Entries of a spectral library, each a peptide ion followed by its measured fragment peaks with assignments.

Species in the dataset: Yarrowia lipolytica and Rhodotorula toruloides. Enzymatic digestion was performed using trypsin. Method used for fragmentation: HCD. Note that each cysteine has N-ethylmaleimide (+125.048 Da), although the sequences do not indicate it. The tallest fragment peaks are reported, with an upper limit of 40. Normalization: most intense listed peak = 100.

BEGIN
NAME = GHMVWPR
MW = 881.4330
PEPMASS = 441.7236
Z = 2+
mz:110.070 ab:7 annotation:imm H
mz:120.080 ab:71
mz:120.091 ab:3
mz:122.070 ab:5
mz:150.065 ab:5
mz:158.092 ab:3 annotation:y1-NH3
mz:159.091 ab:4 annotation:imm W
mz:162.090 ab:6
mz:167.092 ab:20 annotation:a2
mz:175.118 ab:15 annotation:y1
mz:178.060 ab:21
mz:178.314 ab:3
mz:195.087 ab:73 annotation:b2
mz:197.164 ab:3
mz:207.112 ab:21
mz:217.096 ab:5
mz:235.107 ab:6
mz:255.144 ab:12 annotation:y2-NH3
mz:272.171 ab:11 annotation:y2
mz:308.117 ab:4 annotation:b3-H2O
mz:326.127 ab:20 annotation:b3
mz:345.223 ab:10
mz:363.821 ab:7
mz:413.213 ab:14 annotation:y6++
mz:424.205 ab:41
mz:425.196 ab:3 annotation:b4
mz:432.726 ab:4
mz:458.250 ab:17 annotation:y3
mz:517.272 ab:15
mz:518.275 ab:19
mz:557.319 ab:39 annotation:y4
mz:629.309 ab:3
mz:646.315 ab:14
mz:647.318 ab:34
mz:670.294 ab:4
mz:688.359 ab:100 annotation:y5
mz:716.338 ab:4
mz:733.349 ab:11
mz:734.349 ab:38
mz:744.338 ab:4
END
Confidence in the match: firm

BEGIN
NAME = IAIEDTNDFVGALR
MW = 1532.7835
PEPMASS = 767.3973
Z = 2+
mz:157.133 ab:23 annotation:a2
mz:169.096 ab:22
mz:185.128 ab:47 annotation:b2
mz:201.105 ab:19
mz:229.100 ab:34
mz:254.113 ab:23
mz:266.149 ab:42
mz:321.192 ab:16
mz:353.181 ab:50
mz:369.195 ab:29
mz:371.192 ab:24
mz:395.175 ab:15
mz:397.190 ab:100
mz:413.185 ab:43
mz:416.261 ab:37 annotation:y4
mz:521.271 ab:17
mz:539.282 ab:14
mz:581.275 ab:72
mz:599.285 ab:32
mz:650.296 ab:23
mz:662.397 ab:21 annotation:y6
mz:668.309 ab:24
mz:675.338 ab:16 annotation:y12++
mz:691.376 ab:23
mz:721.367 ab:18
mz:739.380 ab:57
mz:749.365 ab:95
mz:777.422 ab:19 annotation:y7
mz:802.414 ab:20
mz:859.437 ab:61
mz:891.467 ab:30 annotation:y8
mz:972.523 ab:18
mz:992.513 ab:38 annotation:y9
mz:1107.541 ab:72 annotation:y10
mz:1116.461 ab:18
mz:1218.568 ab:15 annotation:y11-H2O
mz:1229.543 ab:21
mz:1236.582 ab:100 annotation:y11
mz:1328.611 ab:17
mz:1349.667 ab:29 annotation:y12
END
Confidence in the match: firm

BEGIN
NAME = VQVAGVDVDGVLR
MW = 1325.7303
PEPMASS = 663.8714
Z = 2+
mz:111.168 ab:2
mz:117.102 ab:9
mz:122.175 ab:3
mz:175.118 ab:4 annotation:y1
mz:200.139 ab:4 annotation:a2
mz:211.107 ab:16 annotation:b2-NH3
mz:228.134 ab:81 annotation:b2
mz:253.063 ab:3
mz:281.057 ab:2
mz:299.170 ab:4 annotation:int QVA
mz:299.208 ab:2 annotation:a3
mz:327.202 ab:29 annotation:b3
mz:398.239 ab:8 annotation:b4
mz:410.241 ab:3
mz:438.235 ab:3 annotation:b5-NH3
mz:444.293 ab:13 annotation:y4
mz:455.261 ab:4 annotation:b5
mz:550.264 ab:6
mz:554.328 ab:3 annotation:b6
mz:559.319 ab:7 annotation:y5
mz:595.339 ab:2
mz:605.333 ab:10 annotation:y12-H2O++
mz:614.338 ab:3 annotation:y12++
mz:633.302 ab:2
mz:635.347 ab:4
mz:642.635 ab:3
mz:646.351 ab:3
mz:652.850 ab:3
mz:658.388 ab:10 annotation:y6
mz:766.879 ab:11
mz:773.414 ab:33 annotation:y7
mz:823.420 ab:7
mz:871.954 ab:2
mz:872.481 ab:12 annotation:y8
mz:898.948 ab:2
mz:929.503 ab:64 annotation:y9
mz:963.443 ab:4
mz:1000.539 ab:83 annotation:y10
mz:1099.606 ab:100 annotation:y11
mz:1210.637 ab:4 annotation:y12-NH3
END
Confidence in the match: firm

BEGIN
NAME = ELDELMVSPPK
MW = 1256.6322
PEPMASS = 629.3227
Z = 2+
mz:136.075 ab:9
mz:159.091 ab:18
mz:175.118 ab:15
mz:178.317 ab:10
mz:183.149 ab:6
mz:197.128 ab:28
mz:215.139 ab:60 annotation:a2
mz:225.123 ab:15 annotation:b2-H2O
mz:243.133 ab:13 annotation:b2
mz:244.166 ab:18 annotation:y2
mz:245.076 ab:36 annotation:int DE
mz:271.176 ab:8
mz:284.102 ab:7
mz:312.155 ab:6
mz:340.150 ab:26 annotation:b3-H2O
mz:341.218 ab:100 annotation:y3
mz:342.147 ab:10
mz:358.161 ab:21 annotation:b3
mz:428.251 ab:61 annotation:y4
mz:466.305 ab:8
mz:469.194 ab:26 annotation:b4-H2O
mz:487.201 ab:6 annotation:b4
mz:527.319 ab:31 annotation:y5
mz:558.970 ab:6
mz:582.277 ab:32 annotation:b5-H2O
mz:601.367 ab:10
mz:620.326 ab:9
mz:644.372 ab:19
mz:658.359 ab:72 annotation:y6
mz:713.321 ab:13 annotation:b6-H2O
mz:730.423 ab:8
mz:757.456 ab:13
mz:771.442 ab:41 annotation:y7
mz:828.491 ab:10
mz:837.953 ab:18
mz:900.485 ab:20 annotation:y8
mz:956.547 ab:9
mz:980.464 ab:6
mz:1015.512 ab:85 annotation:y9
mz:1070.587 ab:6
END
Confidence in the match: firm

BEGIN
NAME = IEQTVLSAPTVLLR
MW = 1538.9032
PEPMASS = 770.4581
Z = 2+
mz:175.119 ab:3 annotation:y1
mz:212.103 ab:4 annotation:int QT-H2O
mz:215.139 ab:3 annotation:a2
mz:230.113 ab:4 annotation:int QT
mz:240.098 ab:2 annotation:int EQ-H2O
mz:243.134 ab:7 annotation:b2
mz:258.108 ab:4 annotation:int EQ
mz:296.197 ab:2 annotation:int TVL-H2O
mz:311.171 ab:3 annotation:int QTV-H2O
mz:314.208 ab:2 annotation:int TVL
mz:323.135 ab:2
mz:329.182 ab:2 annotation:int QTV
mz:341.146 ab:4 annotation:int EQT-H2O
mz:359.156 ab:2 annotation:int EQT
mz:371.193 ab:10 annotation:b3
mz:401.288 ab:3 annotation:y3
mz:422.203 ab:2
mz:425.240 ab:5
mz:440.214 ab:6
mz:442.266 ab:2 annotation:int QTVL
mz:454.230 ab:10 annotation:b4-H2O
mz:458.225 ab:3 annotation:int EQTV
mz:472.241 ab:8 annotation:b4
mz:525.303 ab:2
mz:543.314 ab:4 annotation:a5
mz:553.298 ab:16 annotation:b5-H2O
mz:571.309 ab:10 annotation:b5
mz:631.385 ab:2
mz:640.390 ab:9 annotation:y12-H2O++
mz:649.394 ab:2 annotation:y12++
mz:666.383 ab:3 annotation:b6-H2O
mz:684.392 ab:3 annotation:b6
mz:693.357 ab:3
mz:698.456 ab:31 annotation:y6
mz:761.454 ab:4 annotation:parent-H2O++
mz:856.525 ab:62 annotation:y8
mz:969.609 ab:100 annotation:y9
mz:1068.677 ab:22 annotation:y10
mz:1169.724 ab:21 annotation:y11
mz:1297.781 ab:5 annotation:y12
END
Confidence in the match: firm

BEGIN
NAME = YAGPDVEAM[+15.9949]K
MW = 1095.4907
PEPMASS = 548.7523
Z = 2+
mz:127.086 ab:7
mz:129.101 ab:7 annotation:y1-H2O
mz:136.075 ab:65 annotation:imm Y
mz:175.118 ab:9
mz:207.112 ab:72 annotation:a2
mz:232.139 ab:77
mz:235.106 ab:44 annotation:b2
mz:248.159 ab:9
mz:251.101 ab:32
mz:270.107 ab:7 annotation:int GPD
mz:279.096 ab:13
mz:292.128 ab:12 annotation:b3
mz:301.158 ab:8
mz:329.155 ab:9
mz:347.167 ab:10
mz:365.184 ab:10 annotation:y3
mz:402.196 ab:6
mz:403.191 ab:36 annotation:y7++
mz:409.206 ab:8
mz:431.701 ab:53 annotation:y8++
mz:467.221 ab:7 annotation:y9++
mz:472.214 ab:7
mz:490.737 ab:100
mz:494.226 ab:17 annotation:y4
mz:530.292 ab:9
mz:539.246 ab:10
mz:539.741 ab:22 annotation:parent-H2O++
mz:593.296 ab:13 annotation:y5
mz:708.320 ab:18 annotation:y6
mz:729.340 ab:13
mz:741.376 ab:9 annotation:y7-CH4SO
mz:749.336 ab:14
mz:767.348 ab:19
mz:798.397 ab:28 annotation:y8-CH4SO
mz:800.376 ab:11
mz:805.374 ab:24 annotation:y7
mz:862.396 ab:92 annotation:y8
mz:864.362 ab:54
mz:869.433 ab:11 annotation:y9-CH4SO
mz:933.434 ab:29 annotation:y9
END
Confidence in the match: firm